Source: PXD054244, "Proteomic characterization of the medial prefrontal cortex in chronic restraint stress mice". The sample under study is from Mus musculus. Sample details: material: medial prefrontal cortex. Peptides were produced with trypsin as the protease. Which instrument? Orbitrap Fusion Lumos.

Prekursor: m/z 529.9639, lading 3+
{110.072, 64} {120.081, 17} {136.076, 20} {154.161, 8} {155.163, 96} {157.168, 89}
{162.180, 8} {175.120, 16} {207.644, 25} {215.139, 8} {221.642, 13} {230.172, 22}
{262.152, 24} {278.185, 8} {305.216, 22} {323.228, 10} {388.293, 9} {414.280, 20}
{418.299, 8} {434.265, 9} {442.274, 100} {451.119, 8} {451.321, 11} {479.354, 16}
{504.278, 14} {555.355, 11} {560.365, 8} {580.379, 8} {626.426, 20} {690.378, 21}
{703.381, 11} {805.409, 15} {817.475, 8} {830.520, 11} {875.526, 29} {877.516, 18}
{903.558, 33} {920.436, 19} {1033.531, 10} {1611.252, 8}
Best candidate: [TMTpro]-HLLDDSVLESR (0.99)
Backbone bonds with an ion: 8 of 10 | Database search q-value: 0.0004 | Species: Mus musculus | Neutral mass: 1586.870 Da
Assigned peaks: y1 175.120 | y2 262.152 | y4 504.278 | y6 690.378 | y7 805.409 | y8 920.436 | y9 1033.531 | b1 442.274 | b1²⁺ 221.642 | b2 555.355 | b2²⁺ 278.185 | a1 414.280 | immonium H 110.072 | cleaved tag 305.216